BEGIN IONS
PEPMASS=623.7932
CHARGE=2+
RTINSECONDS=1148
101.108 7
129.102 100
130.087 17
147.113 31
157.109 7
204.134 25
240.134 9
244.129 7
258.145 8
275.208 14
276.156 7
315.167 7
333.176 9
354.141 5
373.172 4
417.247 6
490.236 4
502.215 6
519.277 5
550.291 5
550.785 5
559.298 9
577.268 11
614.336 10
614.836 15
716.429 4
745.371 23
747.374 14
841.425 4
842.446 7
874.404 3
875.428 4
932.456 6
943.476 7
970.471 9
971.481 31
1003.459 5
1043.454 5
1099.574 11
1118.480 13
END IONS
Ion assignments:
- 147.11: y1
- 204.13: y2
- 333.18: y3
- 519.28: y5
- 745.37: y7
- 1003.46: y9
- 1118.48: y10
- 244.13: b2
- 373.17: b3
- 502.22: b4
- 1043.45: b9
- 129.10: y1-H2O
- 130.09: y1-NH3
- 315.17: y3-H2O
- 101.11: a1
ID: KDEEPESVEGK
Estimated confidence: confident
Alternatives: none close
Formula: C51H83N13O23
Mass error: -0.5 ppm
Intensity explained: 55%
Measured neutral mass: 1245.572 Da
Order not shown by the fragments: P5-E6, S7-V8

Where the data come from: Taxon: Mus musculus. Recorded for this sample: material: nuclear extract; extract: GFP-trap immunoprecipitate. Protein cleavage by trypsin. Measured on Q Exactive HF-X (HCD).